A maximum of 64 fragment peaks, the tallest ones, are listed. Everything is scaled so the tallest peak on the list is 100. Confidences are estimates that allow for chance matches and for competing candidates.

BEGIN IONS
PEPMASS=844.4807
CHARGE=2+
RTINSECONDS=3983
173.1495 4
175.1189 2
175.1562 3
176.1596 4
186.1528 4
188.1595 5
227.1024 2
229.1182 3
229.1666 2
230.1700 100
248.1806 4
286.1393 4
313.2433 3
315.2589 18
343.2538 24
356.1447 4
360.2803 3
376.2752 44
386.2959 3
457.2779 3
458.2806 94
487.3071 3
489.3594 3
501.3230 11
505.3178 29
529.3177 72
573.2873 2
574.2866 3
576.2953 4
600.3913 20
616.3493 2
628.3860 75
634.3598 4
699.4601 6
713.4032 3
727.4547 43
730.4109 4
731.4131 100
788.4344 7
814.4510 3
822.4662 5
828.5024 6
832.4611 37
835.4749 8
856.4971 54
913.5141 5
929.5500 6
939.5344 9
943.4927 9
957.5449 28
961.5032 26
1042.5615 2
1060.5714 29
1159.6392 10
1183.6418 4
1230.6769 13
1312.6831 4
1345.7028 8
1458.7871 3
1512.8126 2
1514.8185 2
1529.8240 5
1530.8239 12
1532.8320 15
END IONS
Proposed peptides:
1. (+229.16)-LDAVVETPEEK(+229.16) (confidence 99%)
Modified residues: a TMT 6/10/11-plex tag on the N-terminus and a TMT 6/10/11-plex tag on K11 | Calculated mass: 1686.9446 Da | Matched intensity: 89% | Cleavages seen: 10 of 10 | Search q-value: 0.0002 | Source protein: Nuak family kinase, isoform M (Nuak, A0A6H2EG35) | Protein's organism: Drosophila melanogaster
Matched peaks:
mz,ion
376.28,y1
505.32,y2
634.36,y3
731.41,y4
832.46,y5
961.50,y6
1060.57,y7
1159.64,y8
1230.68,y9
1345.70,y10
343.25,b1
458.28,b2
529.32,b3
628.39,b4
727.45,b5
856.50,b6
957.54,b7
1183.64,b9
1312.68,b10
487.31,y2-H2O
616.35,y3-H2O
713.40,y4-H2O
814.45,y5-H2O
943.49,y6-H2O
1042.56,y7-H2O
939.53,b7-H2O
315.26,a1
501.32,a3
600.39,a4
699.46,a5
828.50,a6
929.55,a7
835.47,parent-H2O++
227.10,int. PE
229.12,int. VE
286.14,int. DAV
356.14,int. PEE
230.17,cleaved tag

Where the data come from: Taxon: Drosophila melanogaster. Enzyme used for proteolysis: trypsin. MS/MS on Orbitrap Fusion, fragmentation by HCD.